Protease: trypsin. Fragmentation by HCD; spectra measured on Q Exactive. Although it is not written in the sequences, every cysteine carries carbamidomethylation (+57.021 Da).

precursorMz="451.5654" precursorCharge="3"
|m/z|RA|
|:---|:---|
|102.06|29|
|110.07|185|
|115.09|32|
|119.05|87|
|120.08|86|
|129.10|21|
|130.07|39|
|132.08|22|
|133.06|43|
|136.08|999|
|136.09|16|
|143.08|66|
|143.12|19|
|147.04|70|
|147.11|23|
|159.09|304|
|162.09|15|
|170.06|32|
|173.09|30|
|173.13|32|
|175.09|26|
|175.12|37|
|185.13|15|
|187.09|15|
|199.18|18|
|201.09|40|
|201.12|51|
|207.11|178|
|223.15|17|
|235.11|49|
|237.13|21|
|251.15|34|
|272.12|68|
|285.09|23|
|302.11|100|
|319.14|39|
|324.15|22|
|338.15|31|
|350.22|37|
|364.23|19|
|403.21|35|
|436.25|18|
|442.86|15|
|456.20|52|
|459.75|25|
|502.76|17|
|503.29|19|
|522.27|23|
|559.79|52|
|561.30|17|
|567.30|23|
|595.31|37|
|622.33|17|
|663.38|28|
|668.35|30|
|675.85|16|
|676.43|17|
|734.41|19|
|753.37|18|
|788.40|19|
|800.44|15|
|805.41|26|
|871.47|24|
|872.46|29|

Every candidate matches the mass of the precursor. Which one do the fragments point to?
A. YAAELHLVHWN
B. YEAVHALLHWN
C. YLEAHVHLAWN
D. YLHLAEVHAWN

Select A (YAAELHLVHWN).

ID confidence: confident, 99%
Peaks accounted for:
133.06 y1
319.14 y2
456.20 y3
668.35 y5
805.41 y6
403.21 y6++
459.75 y7++
559.79 y9++
595.31 y10++
235.11 b2
302.11 y2-NH3
207.11 a2
115.09 int AA-CO
143.08 int AA
173.09 int AE-CO
201.09 int AE
223.15 int LH-CO
237.13 int VH
251.15 int LH
272.12 int AAE
324.15 int HW
350.22 int HLV
364.23 int LHL
102.06 imm E
110.07 imm H
136.08 imm Y
159.09 imm W